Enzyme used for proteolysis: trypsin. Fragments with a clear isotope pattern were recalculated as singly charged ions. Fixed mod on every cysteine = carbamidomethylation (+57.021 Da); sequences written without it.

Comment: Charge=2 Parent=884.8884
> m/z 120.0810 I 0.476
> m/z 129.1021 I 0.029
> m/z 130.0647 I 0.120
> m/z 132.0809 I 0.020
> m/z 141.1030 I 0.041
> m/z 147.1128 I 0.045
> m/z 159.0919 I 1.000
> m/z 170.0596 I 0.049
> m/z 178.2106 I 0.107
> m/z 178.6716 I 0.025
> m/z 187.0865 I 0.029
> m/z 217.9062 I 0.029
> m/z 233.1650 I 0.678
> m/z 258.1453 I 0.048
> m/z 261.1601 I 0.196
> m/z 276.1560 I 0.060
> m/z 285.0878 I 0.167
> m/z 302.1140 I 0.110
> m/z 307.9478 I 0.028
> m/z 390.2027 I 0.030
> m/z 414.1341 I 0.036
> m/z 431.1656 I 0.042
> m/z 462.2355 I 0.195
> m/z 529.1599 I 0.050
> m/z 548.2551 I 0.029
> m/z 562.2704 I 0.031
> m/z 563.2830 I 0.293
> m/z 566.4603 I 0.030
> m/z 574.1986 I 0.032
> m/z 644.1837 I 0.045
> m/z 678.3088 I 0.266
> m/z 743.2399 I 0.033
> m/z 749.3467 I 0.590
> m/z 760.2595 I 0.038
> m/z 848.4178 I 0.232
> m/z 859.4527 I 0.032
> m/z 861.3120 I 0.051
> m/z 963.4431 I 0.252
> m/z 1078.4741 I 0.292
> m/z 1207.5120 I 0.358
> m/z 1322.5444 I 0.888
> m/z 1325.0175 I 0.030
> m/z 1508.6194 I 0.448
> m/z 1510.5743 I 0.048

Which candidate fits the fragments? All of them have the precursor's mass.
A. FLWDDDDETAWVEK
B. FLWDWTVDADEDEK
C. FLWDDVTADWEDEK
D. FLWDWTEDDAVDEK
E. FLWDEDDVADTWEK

E (FLWDEDDVADTWEK). Count of matched b and y ions: 7 for A, 7 for B, 7 for C, 7 for D and 14 for E.

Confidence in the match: confident, 99%
Ion assignments: y(1) +K at 147.1128, y(2) +E at 276.1560, y(3) +W at 462.2355, y(4) +T at 563.2830, y(5) +D at 678.3088, y(6) +A at 749.3467, y(7) +V at 848.4178, y(8) +D at 963.4431, y(9) +D at 1078.4741, y(10) +E at 1207.5120, y(11) +D at 1322.5444, y(12) +W at 1508.6194, b(2) +FL at 261.1601, b(4) +WD at 562.2704, y(1)-H2O at 129.1021, y(2)-H2O at 258.1453, a(2) at 233.1650, internal WD at 302.1140, immonium F at 120.0810, immonium W at 159.0919